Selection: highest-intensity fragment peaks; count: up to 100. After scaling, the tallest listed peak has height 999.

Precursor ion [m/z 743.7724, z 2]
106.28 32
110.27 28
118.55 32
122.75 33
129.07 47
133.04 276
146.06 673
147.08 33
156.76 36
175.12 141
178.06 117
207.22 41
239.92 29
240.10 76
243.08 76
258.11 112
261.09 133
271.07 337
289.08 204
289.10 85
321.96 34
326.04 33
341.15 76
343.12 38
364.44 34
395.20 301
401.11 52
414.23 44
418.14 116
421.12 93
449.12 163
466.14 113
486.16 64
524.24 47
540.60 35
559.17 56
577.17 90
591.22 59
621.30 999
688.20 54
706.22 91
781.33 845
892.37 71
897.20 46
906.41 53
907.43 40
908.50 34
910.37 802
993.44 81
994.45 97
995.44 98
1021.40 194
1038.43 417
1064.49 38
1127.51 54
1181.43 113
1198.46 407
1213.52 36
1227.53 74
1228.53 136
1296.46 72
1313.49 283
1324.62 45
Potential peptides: {"(+42.01)-MDC(+57.02)QEC(+57.02)PEGYR": "confident"}
Theoretical neutral mass: 1485.5323 Da; Matched intensity: 79%; Cleavages seen: 9 of 10; Residues the ladder does not order: G9-Y10
Labelled peaks: 133.04 imm(C(cam)) | 146.06 a1 | 175.12 y1 | 240.10 int(QE-H2O) | 258.11 int(QE) | 261.09 a2 | 271.07 b2-H2O | 289.08 b2 | 395.20 y3 | 418.14 int(C(+57.02)QE) | 421.12 a3 | 449.12 b3 | 524.24 y4 | 559.17 b4-H2O | 577.17 b4 | 591.22 y9-NH3^2 | 621.30 y5 | 688.20 b5-H2O | 706.22 b5 | 781.33 y6 | 892.37 y7-H2O | 910.37 y7 | 1021.40 y8-NH3 | 1038.43 y8 | 1181.43 y9-NH3 | 1198.46 y9 | 1296.46 y10-NH3 | 1313.49 y10

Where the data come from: The sample originates from Homo sapiens. Enzyme: trypsin. Fragmented using HCD.